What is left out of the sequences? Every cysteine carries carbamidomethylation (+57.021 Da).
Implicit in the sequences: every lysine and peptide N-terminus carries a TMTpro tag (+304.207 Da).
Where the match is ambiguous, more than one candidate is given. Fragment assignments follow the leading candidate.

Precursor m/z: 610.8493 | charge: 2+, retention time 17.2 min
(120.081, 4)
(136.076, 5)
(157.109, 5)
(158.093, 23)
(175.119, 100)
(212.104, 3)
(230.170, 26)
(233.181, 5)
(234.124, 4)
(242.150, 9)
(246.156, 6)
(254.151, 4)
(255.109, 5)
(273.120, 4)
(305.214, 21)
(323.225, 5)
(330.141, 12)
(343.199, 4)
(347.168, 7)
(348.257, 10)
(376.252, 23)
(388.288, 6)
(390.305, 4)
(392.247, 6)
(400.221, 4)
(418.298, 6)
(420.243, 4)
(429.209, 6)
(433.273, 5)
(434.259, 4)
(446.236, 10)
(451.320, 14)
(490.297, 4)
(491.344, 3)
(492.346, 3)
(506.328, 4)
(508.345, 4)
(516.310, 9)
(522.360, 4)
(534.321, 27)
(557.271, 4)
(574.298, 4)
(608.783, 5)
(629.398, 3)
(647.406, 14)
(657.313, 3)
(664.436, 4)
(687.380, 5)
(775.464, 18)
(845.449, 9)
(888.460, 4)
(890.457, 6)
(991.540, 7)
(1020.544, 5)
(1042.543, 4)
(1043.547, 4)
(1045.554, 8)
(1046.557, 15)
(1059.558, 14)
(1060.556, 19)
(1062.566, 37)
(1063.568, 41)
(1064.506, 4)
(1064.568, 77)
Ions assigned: y1-H2O 157.11, y1-NH3 158.09, y1 175.12, int. LQ 242.15, y2-NH3 273.12, whole tag 305.21, y3-NH3 330.14, int. TLQ 343.20, y3 347.17, a1 348.26, b1 376.25, int. GTLQ 400.22, y4-NH3 429.21, b2 433.27, y4 446.24, a3 506.33, b3-H2O 516.31, b3 534.32, y5-NH3 557.27, y5 574.30, b4-H2O 629.40, b4 647.41, y6 687.38, b5 775.46, y8 845.45
Top candidate: AGTLQVGDR
Est. probability: 99%
Other candidates: none in contention
Modified residues: only the fixed ones; Calculated mass: 1219.6845 Da; Precursor mass error: -0.4 ppm; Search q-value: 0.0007; Precursor neutral mass: 1219.684 Da; Residues whose order the peaks leave open: G7-D8

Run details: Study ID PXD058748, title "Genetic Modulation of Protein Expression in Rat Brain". The material is from Rattus norvegicus. Experimental condition: material: whole brain. The peptides come from proteins digested with trypsin. Which instrument and fragmentation? Orbitrap Fusion and HCD.